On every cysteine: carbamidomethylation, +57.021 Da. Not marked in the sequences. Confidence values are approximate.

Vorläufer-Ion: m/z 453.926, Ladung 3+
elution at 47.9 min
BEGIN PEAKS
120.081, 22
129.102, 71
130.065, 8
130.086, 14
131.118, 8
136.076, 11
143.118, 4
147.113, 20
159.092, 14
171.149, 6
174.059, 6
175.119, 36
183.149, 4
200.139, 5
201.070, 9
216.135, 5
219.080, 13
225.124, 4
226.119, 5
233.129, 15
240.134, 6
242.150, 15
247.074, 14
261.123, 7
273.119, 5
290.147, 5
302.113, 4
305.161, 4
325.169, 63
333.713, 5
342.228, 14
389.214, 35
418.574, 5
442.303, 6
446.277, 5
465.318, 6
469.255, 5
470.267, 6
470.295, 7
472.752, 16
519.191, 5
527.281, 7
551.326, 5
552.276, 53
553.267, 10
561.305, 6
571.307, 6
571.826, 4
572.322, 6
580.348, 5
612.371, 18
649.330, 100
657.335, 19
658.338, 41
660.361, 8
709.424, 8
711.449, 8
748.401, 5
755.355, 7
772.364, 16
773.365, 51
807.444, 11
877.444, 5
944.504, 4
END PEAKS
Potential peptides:
- LQKLEVPYVDR (confidence 0.99)
Theoretical neutral mass: 1358.7558 Da | Cleavages seen: 8 of 10 | Species: Dicentrarchus labrax | Measured neutral mass: 1358.756 Da
Ion assignments: 175.119: y1, 290.147: y2, 389.214: y3, 552.276: y4, 649.330: y5, 325.169: y5 2+, 748.401: y6, 877.444: y7, 242.150: b2, 612.371: b5, 273.119: y2-NH3, 225.124: b2-NH3, 465.318: b4-H2O, 233.129: internal-PY-CO, 261.123: internal-PY, 470.295: internal-KLEV, 136.076: imm Y

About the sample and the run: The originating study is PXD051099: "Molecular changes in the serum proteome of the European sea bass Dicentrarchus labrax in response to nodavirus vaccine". The biological source of the sample is Dicentrarchus labrax. Conditions of this sample: material: blood serum. For digestion, trypsin was used. Recorded on Orbitrap Exploris 480.